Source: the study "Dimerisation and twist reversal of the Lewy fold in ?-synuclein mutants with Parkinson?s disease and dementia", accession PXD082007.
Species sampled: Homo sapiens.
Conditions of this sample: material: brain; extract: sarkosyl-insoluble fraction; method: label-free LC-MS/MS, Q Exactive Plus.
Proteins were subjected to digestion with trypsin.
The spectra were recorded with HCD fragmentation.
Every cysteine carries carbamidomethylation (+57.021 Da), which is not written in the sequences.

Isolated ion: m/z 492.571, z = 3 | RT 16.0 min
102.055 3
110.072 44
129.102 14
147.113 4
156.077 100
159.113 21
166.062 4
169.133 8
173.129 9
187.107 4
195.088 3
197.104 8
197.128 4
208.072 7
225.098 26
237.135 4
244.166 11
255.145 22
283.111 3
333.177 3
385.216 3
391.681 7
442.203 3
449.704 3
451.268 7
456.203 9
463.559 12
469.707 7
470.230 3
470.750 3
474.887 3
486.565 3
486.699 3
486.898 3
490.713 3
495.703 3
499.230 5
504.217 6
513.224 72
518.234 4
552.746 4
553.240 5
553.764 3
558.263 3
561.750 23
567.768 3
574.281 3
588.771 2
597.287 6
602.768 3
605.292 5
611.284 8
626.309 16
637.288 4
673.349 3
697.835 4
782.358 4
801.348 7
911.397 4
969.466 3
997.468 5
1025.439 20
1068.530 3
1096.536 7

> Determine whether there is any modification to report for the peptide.
Negative.

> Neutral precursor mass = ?
That works out to 1474.691 Da: (m/z − 1.00728) × 3.

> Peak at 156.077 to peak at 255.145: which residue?
The peaks are 99.068 apart, matching valine (V) with residue mass 99.068.

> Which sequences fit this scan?
SHGRTQDENPVVH (confidence 99%)

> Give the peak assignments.
m/z 102.06: immonium E
m/z 110.07: immonium H
m/z 156.08: y1
m/z 169.13: internal PV-CO
m/z 195.09: internal HG
m/z 197.10: a2
m/z 197.13: internal PV
m/z 225.10: b2
m/z 237.14: y2-H2O
m/z 255.15: y2
m/z 391.68: b7++
m/z 451.27: y4
m/z 456.20: b8++
m/z 463.56: y12+++
m/z 486.57: precursor-H2O+++
m/z 486.90: precursor-NH3+++
m/z 504.22: b9-H2O++
m/z 513.22: b9++
m/z 552.75: b10-H2O++
m/z 553.24: b10-NH3++
m/z 561.75: b10++
m/z 602.77: b11-NH3++
m/z 611.28: b11++
m/z 626.31: y11++
m/z 782.36: b7
m/z 911.40: b8
m/z 1025.44: b9